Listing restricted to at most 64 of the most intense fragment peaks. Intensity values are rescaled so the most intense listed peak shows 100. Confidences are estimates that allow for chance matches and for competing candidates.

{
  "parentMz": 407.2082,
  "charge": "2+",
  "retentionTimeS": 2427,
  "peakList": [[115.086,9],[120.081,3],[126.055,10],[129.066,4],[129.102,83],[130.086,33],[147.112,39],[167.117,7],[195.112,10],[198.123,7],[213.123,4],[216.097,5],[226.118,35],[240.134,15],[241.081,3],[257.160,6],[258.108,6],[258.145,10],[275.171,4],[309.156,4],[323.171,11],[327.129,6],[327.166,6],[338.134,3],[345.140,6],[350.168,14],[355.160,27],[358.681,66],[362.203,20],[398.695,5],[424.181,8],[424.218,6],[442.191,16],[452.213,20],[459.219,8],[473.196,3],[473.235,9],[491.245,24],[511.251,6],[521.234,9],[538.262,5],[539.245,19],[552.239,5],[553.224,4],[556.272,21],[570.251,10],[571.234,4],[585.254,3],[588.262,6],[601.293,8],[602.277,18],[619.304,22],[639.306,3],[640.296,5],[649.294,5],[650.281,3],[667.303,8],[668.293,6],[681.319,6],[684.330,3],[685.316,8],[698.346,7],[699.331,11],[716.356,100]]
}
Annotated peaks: 147.11 y1, 275.17 y2, 362.20 y3, 491.25 y4, 619.30 y5, 716.36 y6, 358.68 y6(2+), 195.11 b2, 323.17 b3, 452.21 b4, 539.25 b5, 667.30 b6, 129.10 y1-18, 130.09 y1-17, 257.16 y2-18, 258.15 y2-17, 473.24 y4-18, 601.29 y5-18, 602.28 y5-17, 698.35 y6-18, 699.33 y6-17, 350.17 y6-17(2+), 521.23 b5-18, 649.29 b6-18, 650.28 b6-17, 167.12 a2, 424.22 a4, 511.25 a5, 639.31 a6, 398.70 parent-17(2+), 198.12 int(PQ-28), 216.10 int(SQ), 226.12 int(PQ), 258.11 int(QE), 327.13 int(QES-18), 345.14 int(QES), 355.16 int(PQE), 442.19 int(PQES), 473.20 int(QESQ), 570.25 int(PQESQ)
Call: PPQESQK
ID confidence: very strong, 99%
Modified residues: none
Intensity explained: 82%
Residues whose order the peaks leave open: none

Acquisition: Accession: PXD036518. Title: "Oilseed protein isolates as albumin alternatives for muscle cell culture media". Conditions of this sample: organism: Glycine max; material: soybean protein isolate; extract: alkaline extraction, acid precipitation, soluble at pH 7.2, ultrafiltration 3 kDa. Digestion enzyme: trypsin. Fragmentation: HCD; instrument: Orbitrap Exploris 480.